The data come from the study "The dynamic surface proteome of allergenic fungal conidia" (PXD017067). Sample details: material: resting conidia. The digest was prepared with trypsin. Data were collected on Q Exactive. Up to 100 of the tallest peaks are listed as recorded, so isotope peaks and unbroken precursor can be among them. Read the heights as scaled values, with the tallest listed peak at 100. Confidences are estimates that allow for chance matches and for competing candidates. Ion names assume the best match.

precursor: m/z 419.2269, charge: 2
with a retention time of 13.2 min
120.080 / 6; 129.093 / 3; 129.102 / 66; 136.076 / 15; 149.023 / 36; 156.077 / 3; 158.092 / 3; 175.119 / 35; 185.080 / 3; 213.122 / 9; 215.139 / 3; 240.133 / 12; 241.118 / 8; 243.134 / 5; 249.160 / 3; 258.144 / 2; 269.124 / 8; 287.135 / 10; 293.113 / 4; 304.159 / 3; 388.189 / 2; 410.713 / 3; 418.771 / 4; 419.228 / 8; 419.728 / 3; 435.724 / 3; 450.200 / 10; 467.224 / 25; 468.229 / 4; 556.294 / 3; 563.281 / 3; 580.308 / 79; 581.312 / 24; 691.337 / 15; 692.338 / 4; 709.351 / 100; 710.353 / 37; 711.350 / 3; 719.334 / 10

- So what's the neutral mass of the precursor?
  836.439 Da [(m/z − 1.00728) × 2].

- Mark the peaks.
  - 240.133: y4++
- 580.308: y5 +T
- 709.351: y6 +E
- 258.144: b2 +KE
- 691.337: b6
- 129.102: y1-H2O
- 563.281: y5-NH3
- 241.118: b2-NH3
- 410.713: precursor-NH3++
- 419.228: precursor++
- 120.080: imm F
- 419.728: precursor++ M+1
- 581.312: y5 M+1
- 692.338: b6 M+1
- 710.353: y6 M+1
- 711.350: y6 M+2

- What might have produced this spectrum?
  KETFANK
Confidence: 0.85
Close rivals: n/a

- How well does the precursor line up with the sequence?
  With a calculated m/z of 419.2269, the error comes to 0.0 ppm.

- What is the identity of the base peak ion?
  Peak at m/z 709.351, assigned y6: the last 6 residues (ETFANK), charge 1+.